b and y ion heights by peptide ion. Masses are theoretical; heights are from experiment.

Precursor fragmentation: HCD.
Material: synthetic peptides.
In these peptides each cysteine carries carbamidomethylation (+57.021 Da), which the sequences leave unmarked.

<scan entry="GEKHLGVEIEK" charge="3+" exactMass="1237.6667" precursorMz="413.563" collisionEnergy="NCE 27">
<mzs>147.113 187.071 226.616 276.155 283.158 309.179 311.669 315.166 361.203 389.239 394.232 425.725 452.225 462.761 482.267 518.282 526.809 546.788 565.309 591.330 617.350 622.331 674.372 721.399 787.456 850.442 924.515 963.526</mzs>
<intensities>673 265 265 357 143 61 286 61 214 388 173 623 541 367 306 673 459 173 112 41 296 204 1000 92 204 316 61 61</intensities>
<label>"y1" "b2" "b4^2" "y2" "b5^2" "y5^2" "b6^2" "b3" "b7^2" "y3" "y7^2" "b8^2" "b4" "y8^2" "b9^2" "y4" "y9^2" "b10^2" "b5" "y10^2" "y5" "b6" "y6" "b7" "y7" "b8" "y8" "b9"</label>
</scan>

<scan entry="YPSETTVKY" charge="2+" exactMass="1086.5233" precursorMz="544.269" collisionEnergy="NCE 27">
<mzs>182.081 261.123 310.176 348.155 409.245 453.732 462.737 477.198 510.292 578.246 611.340 679.293 740.383 778.362 827.415 906.457 924.467</mzs>
<intensities>110 130 180 20 30 60 1000 30 30 20 70 40 60 100 360 60 270</intensities>
<label>"y1" "b2" "y2" "b3" "y3" "b8^2" "y8^2" "b4" "y4" "b5" "y5" "b6" "y6" "b7" "y7" "b8" "y8"</label>
</scan>

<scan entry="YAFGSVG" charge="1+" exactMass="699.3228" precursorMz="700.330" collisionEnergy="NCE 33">
<mzs>175.108 235.108 262.140 319.161 382.176 439.198 466.230 526.230 625.298</mzs>
<intensities>230 1000 70 70 140 150 150 90 20</intensities>
<label>"y2" "b2" "y3" "y4" "b3" "b4" "y5" "b5" "b6"</label>
</scan>

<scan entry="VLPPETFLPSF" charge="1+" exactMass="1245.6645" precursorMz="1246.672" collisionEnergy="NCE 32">
<mzs>213.160 253.118 310.213 350.171 463.255 637.356 784.424 897.508 937.467 1034.519</mzs>
<intensities>70 20 10 240 90 50 720 400 30 1000</intensities>
<label>"b2" "y2" "b3" "y3" "y4" "b6" "b7" "b8" "y8" "y9"</label>
</scan>

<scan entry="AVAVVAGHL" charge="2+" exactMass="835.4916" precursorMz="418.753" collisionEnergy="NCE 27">
<mzs>132.102 171.113 242.150 269.161 326.182 341.218 397.219 496.288 595.356 666.393</mzs>
<intensities>950 800 360 140 150 140 260 680 320 1000</intensities>
<label>"y1" "b2" "b3" "y2" "y3" "b4" "y4" "y5" "y6" "y7"</label>
</scan>

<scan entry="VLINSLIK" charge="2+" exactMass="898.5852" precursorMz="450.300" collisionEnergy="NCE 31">
<mzs>147.113 213.160 260.197 373.281 460.313 574.356 687.440 800.524</mzs>
<intensities>60 270 150 30 120 340 1000 330</intensities>
<label>"y1" "b2" "y2" "y3" "y4" "y5" "y6" "y7"</label>
</scan>

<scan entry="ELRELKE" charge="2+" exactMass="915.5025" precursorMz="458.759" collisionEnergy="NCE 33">
<mzs>148.060 243.134 276.155 385.232 389.239 394.237 399.235 528.278 641.362 674.383 769.457 787.467</mzs>
<intensities>680 50 310 210 70 350 280 890 1000 160 600 150</intensities>
<label>"y1" "b2" "y2" "b6^2" "y3" "y6^2" "b3" "b4" "b5" "y5" "b6" "y6"</label>
</scan>

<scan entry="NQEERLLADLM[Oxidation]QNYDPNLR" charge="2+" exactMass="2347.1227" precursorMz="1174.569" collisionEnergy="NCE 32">
<mzs>175.119 243.109 288.203 372.151 499.299 657.295 891.432 924.475 954.500 988.997 1019.490 1069.527 1182.611 1279.610 1849.839</mzs>
<intensities>70 10 10 10 1000 20 10 10 20 20 20 210 10 30 80</intensities>
<label>"y1" "b2" "y2" "b3" "y4" "b5" "y7" "y15^2" "b8" "y16^2" "y8" "b9" "b10" "y10" "b15"</label>
</scan>

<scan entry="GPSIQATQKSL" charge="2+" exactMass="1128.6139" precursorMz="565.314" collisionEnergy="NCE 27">
<mzs>132.102 155.081 219.134 242.114 347.229 355.198 388.219 444.761 456.251 475.287 483.256 488.277 499.767 536.803 554.293 576.335 647.372 655.341 775.431 783.400 888.515 911.495 975.547 998.527</mzs>
<intensities>120 350 520 640 450 280 60 70 140 180 250 40 600 270 210 480 800 90 1000 230 280 250 410 90</intensities>
<label>"y1" "b2" "y2" "b3" "y3" "b4" "y7^2" "y8^2" "b9^2" "y4" "b5" "y9^2" "b10^2" "y10^2" "b6" "y5" "y6" "b7" "y7" "b8" "y8" "b9" "y9" "b10"</label>
</scan>

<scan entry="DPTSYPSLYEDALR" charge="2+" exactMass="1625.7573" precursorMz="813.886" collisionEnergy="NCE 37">
<mzs>175.119 213.087 288.203 314.135 359.240 401.167 474.267 532.275 564.230 603.310 661.283 766.373 879.457 966.489 1063.542 1226.605 1313.637 1414.685</mzs>
<intensities>230 180 30 150 370 50 110 30 20 60 10 110 70 130 1000 170 190 40</intensities>
<label>"y1" "b2" "y2" "b3" "y3" "b4" "y4" "y9^2" "b5" "y5" "b6" "y6" "y7" "y8" "y9" "y10" "y11" "y12"</label>
</scan>

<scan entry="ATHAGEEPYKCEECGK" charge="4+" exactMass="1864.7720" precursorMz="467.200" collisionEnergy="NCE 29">
<mzs>147.113 204.134 284.130 310.151 348.651 364.165 381.188 390.835 391.644 438.210 455.691 493.208 537.223 565.236 567.252 585.750 598.919 622.250 696.295 778.821 782.281 910.376 1073.439</mzs>
<intensities>30 50 50 110 70 110 80 400 20 80 120 60 250 10 360 1000 30 50 130 20 170 130 50</intensities>
<label>"y1" "y2" "b6^2" "b3" "b7^2" "y3" "b4" "y9^3" "y6^2" "b5" "y7^2" "y4" "y8^2" "y14^3" "b6" "y9^2" "y15^3" "y5" "b7" "y13^2" "y6" "y7" "y8"</label>
</scan>

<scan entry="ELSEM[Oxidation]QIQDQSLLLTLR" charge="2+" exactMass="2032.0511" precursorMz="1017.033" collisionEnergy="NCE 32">
<mzs>175.119 243.134 288.203 330.166 389.251 459.209 502.335 606.244 615.419 728.503 734.303 815.535 847.387 943.594 952.512 1058.620 1186.679 1299.763 1427.822 1574.857 1790.932</mzs>
<intensities>230 50 140 30 400 40 280 40 280 100 40 200 30 330 50 450 1000 400 220 40 40</intensities>
<label>"y1" "b2" "y2" "b3" "y3" "b4" "y4" "b5" "y5" "y6" "b6" "y7" "b7" "y8" "y16^2" "y9" "y10" "y11" "y12" "y13" "y15"</label>
</scan>

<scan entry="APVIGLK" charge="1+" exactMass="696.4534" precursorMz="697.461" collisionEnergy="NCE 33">
<mzs>147.113 169.097 260.197 268.166 317.218 381.250 430.302 438.271 529.371 551.355 626.424</mzs>
<intensities>880 630 130 990 840 240 1000 560 90 350 310</intensities>
<label>"y1" "b2" "y2" "b3" "y3" "b4" "y4" "b5" "y5" "b6" "y6"</label>
</scan>